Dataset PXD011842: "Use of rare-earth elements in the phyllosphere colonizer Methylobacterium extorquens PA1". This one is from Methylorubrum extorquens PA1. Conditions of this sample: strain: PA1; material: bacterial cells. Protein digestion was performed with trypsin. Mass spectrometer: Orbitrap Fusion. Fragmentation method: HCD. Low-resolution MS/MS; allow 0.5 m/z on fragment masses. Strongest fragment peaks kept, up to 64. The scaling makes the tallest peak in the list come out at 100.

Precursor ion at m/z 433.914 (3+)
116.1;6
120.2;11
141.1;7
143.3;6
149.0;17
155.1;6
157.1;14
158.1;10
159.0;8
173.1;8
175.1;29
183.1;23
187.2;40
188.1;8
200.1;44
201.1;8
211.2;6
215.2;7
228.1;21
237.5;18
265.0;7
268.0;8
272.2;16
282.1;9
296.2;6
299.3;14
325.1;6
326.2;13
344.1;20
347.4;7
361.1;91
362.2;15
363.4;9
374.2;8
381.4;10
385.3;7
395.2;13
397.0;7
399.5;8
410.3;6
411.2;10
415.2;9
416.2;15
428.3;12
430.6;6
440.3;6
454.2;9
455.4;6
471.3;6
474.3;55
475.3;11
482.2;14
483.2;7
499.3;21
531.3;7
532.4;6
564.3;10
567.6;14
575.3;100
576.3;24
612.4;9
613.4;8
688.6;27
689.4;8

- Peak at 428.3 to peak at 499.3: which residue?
  It works out to 71.0, which fits alanine (A) (residue mass 71.0).

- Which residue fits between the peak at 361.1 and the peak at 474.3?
  Gap 113.2: leucine or isoleucine (L/I), residue mass 113.1.

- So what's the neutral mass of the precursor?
  1298.720 Da, obtained as 3 × (m/z − 1.00728).

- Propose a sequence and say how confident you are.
  NLAEALITLGER
Conf.: firm, 99%

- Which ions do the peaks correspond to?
  157.1 y1-H2O; 175.1 y1; 200.1 a2; 211.2 b2-NH3; 228.1 b2; 282.1 b3-NH3; 299.3 b3; 361.1 y3; 362.2 y3 13C; 363.4 b7²⁺; 410.3 b4-H2O; 411.2 b4-NH3; 428.3 b4; 471.3 a5; 474.3 y4; 475.3 y4 13C; 482.2 b5-NH3; 499.3 b5; 575.3 y5; 576.3 y5 13C; 612.4 b6; 688.6 y6; 689.4 y6 13C

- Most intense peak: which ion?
  mz=575.3; ion=y5; description=the last 5 residues (TLGER), charge 1+

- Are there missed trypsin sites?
  It has none.